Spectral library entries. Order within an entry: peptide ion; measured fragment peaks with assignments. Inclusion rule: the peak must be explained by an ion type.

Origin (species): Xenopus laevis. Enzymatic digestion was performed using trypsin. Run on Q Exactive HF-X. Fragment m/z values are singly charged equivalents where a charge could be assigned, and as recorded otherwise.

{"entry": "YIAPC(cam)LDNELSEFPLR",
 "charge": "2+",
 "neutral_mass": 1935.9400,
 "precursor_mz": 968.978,
 "mz_values": [120.081, 133.043, 136.076, 141.102, 169.097, 175.119, 230.096, 249.160, 258.091, 277.155, 329.128, 348.192, 368.229, 371.174, 385.255, 486.202, 532.324, 661.368, 729.287, 748.400, 861.482, 990.526, 1104.570, 1219.594, 1332.679, 1492.716, 1571.751, 1589.762, 1660.800],
 "intensity_values": [2, 5, 16, 4, 2, 5, 7, 36, 23, 26, 4, 5, 2, 6, 20, 11, 17, 5, 4, 19, 17, 8, 23, 29, 26, 13, 3, 100, 26],
 "ion": ["imm(F)", "imm(C(cam))", "imm(Y)", "AP-CO internal", "AP internal", "y1", "PC(cam)-CO internal", "a2", "PC(cam) internal", "b2", "APC(cam) internal", "b3", "y3-NH3", "PC(cam)L internal", "y3", "PC(cam)LD internal", "y4", "y5", "PC(cam)LDNE internal", "y6", "y7", "y8", "y9", "y10", "y11", "y12", "y13-H2O", "y13", "y14"]}
Est. probability: 0.99

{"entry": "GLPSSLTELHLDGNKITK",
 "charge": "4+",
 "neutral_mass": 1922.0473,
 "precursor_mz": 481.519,
 "mz_values": [102.055, 110.071, 129.102, 130.086, 143.118, 147.076, 147.112, 157.097, 171.112, 173.128, 175.071, 185.092, 197.127, 201.123, 215.138, 231.097, 248.160, 251.149, 361.243, 438.994, 439.247, 660.403, 741.415, 775.428, 784.934, 828.446, 888.510, 1025.570, 1138.655, 1368.744],
 "intensity_values": [10, 50, 71, 21, 100, 12, 46, 24, 30, 24, 9, 17, 8, 9, 9, 6, 23, 9, 12, 12, 7, 13, 8, 11, 14, 15, 23, 39, 13, 60],
 "ion": ["imm(E)", "imm(H)", "y1-H2O", "y1-NH3", "a2", "SS-CO internal", "y1", "PS-CO internal", "b2", "SL-CO internal", "SS internal", "PS internal", "LT-H2O internal", "SL internal", "LT internal", "TE internal", "y2", "LH internal", "y3", "y16(4+)", "y16(4+)+i", "y6", "y13(2+)", "y7", "y14(2+)", "y15(2+)", "y8", "y9", "y10", "y12"]}
Est. probability: 0.99

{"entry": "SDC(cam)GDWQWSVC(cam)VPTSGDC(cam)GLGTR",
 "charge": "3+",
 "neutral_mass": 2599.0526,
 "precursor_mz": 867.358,
 "mz_values": [133.043, 159.092, 171.113, 175.119, 187.108, 199.107, 232.112, 260.106, 315.146, 333.086, 347.136, 503.292, 535.145, 663.323, 721.223, 778.346, 835.375, 849.280, 922.403, 1023.455, 1035.371, 1102.494, 1104.379, 1120.506, 1122.388, 1219.573],
 "intensity_values": [14, 8, 4, 1, 2, 2, 5, 3, 2, 5, 3, 2, 5, 14, 3, 2, 6, 4, 11, 9, 5, 5, 2, 100, 2, 2],
 "ion": ["imm(C(cam))", "imm(W)", "GL internal", "y1", "SV internal", "PT internal", "VC(cam)-CO internal", "VC(cam) internal", "WQ internal", "DC(cam)G internal", "SVC(cam) internal", "y5", "b5", "y6", "b6", "y7", "y8", "b7", "y9", "y10", "b8", "y11-H2O", "b9-H2O", "y11", "b9", "y12"]}
Est. probability: 0.99

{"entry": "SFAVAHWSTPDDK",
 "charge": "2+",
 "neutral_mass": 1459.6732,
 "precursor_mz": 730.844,
 "mz_values": [110.072, 120.081, 129.102, 147.113, 207.113, 213.087, 235.108, 262.140, 306.145, 474.219, 578.276, 662.301, 848.377, 985.442, 1056.484],
 "intensity_values": [57, 52, 94, 51, 87, 20, 100, 68, 97, 60, 20, 39, 66, 26, 62],
 "ion": ["imm(H)", "imm(F)", "y1-H2O", "y1", "a2", "PD internal", "b2", "y2", "b3", "y4", "y10(2+)", "y6", "y7", "y8", "y9"]}
Est. probability: 0.99